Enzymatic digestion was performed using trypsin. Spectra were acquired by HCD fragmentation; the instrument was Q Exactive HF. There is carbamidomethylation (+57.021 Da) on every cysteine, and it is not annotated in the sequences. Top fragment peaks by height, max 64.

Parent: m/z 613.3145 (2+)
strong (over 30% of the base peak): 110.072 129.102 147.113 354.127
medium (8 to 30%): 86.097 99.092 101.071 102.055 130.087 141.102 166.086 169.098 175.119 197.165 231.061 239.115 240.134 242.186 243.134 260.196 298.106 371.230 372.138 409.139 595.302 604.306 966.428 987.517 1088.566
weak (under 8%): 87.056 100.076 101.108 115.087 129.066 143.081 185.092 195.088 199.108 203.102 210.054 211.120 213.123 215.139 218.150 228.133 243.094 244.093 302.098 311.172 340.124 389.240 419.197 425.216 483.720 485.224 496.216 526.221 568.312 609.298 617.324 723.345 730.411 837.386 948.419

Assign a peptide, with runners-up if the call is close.
1. HTEQLNNELK: very high, 99%

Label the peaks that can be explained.
y_1 at 147.113, y_2 at 260.196, y_3 at 389.240, y_5 at 617.324, y_6 at 730.411, y_8 at 987.517, y_9 at 1088.566, b_2 at 239.115, b_4 at 496.216, b_5 at 609.298, b_6 at 723.345, b_7 at 837.386, b_7(2+) at 419.197, b_8 at 966.428, b_8(2+) at 483.720, y_1-H2O at 129.102, y_1-NH3 at 130.087, y_2-H2O at 242.186, y_3-H2O at 371.230, b_8-H2O at 948.419, a_2 at 211.120, precursor-H2O(2+) at 604.306, EL-CO internal at 215.139, LN internal at 228.133, EL internal at 243.134, NE internal at 244.093, L/I immonium at 86.097, N immonium at 87.056, Q immonium at 101.071, K immonium at 101.108, E immonium at 102.055, H immonium at 110.072

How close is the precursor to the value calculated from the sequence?
The computed m/z is 613.3122; the error is therefore +3.7 ppm.